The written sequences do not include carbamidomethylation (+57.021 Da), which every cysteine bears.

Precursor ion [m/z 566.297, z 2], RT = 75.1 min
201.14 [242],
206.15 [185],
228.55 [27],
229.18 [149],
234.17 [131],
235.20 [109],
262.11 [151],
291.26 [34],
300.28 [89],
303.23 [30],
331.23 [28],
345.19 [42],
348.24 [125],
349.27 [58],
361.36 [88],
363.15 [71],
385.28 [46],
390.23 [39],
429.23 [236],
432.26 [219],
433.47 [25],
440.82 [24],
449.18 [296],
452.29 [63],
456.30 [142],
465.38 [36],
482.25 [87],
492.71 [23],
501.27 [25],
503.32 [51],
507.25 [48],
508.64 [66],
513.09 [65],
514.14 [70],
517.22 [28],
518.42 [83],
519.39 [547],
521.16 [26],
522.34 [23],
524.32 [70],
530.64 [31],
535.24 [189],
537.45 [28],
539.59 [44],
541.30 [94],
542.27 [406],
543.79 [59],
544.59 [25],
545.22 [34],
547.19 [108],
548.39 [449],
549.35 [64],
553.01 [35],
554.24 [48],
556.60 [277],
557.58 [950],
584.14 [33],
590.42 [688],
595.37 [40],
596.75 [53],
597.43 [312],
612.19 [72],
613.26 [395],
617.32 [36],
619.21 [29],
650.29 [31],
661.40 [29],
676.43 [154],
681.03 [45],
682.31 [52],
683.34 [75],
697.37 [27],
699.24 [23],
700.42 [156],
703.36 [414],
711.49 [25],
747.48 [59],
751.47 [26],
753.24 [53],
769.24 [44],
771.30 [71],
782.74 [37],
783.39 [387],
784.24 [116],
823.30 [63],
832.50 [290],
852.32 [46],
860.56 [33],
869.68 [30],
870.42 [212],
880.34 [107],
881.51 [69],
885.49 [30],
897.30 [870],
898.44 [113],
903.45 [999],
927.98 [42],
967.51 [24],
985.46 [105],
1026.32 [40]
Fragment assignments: 262.11 = y2; 361.36 = y3; 432.26 = y4; 519.39 = y5; 590.42 = y6; 703.36 = y7; 832.50 = y8; 903.45 = y9; 229.18 = b2; 300.28 = b3; 429.23 = b4; 542.27 = b5; 613.26 = b6; 700.42 = b7; 771.30 = b8; 870.42 = b9; 985.46 = b10; 501.27 = y5-H2O; 885.49 = y9-H2O; 524.32 = b5-H2O; 595.37 = b6-H2O; 682.31 = b7-H2O; 967.51 = b10-H2O; 201.14 = a2; 557.58 = parent-H2O 2+
Match: DIAEIASAVDK
Estimated probability: 99%
Elemental formula: C48H82N12O19
Explained intensity: 50%
Backbone bonds with an ion: 9 of 10
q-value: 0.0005
Organism: Saccharomyces cerevisiae
Residues the ladder does not order: D1-I2

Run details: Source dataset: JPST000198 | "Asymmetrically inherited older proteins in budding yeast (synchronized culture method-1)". The sample was taken from Saccharomyces cerevisiae. For digestion, trypsin was used. The instrument used was LTQ Orbitrap. Fragment m/z values are accurate only to about 0.5.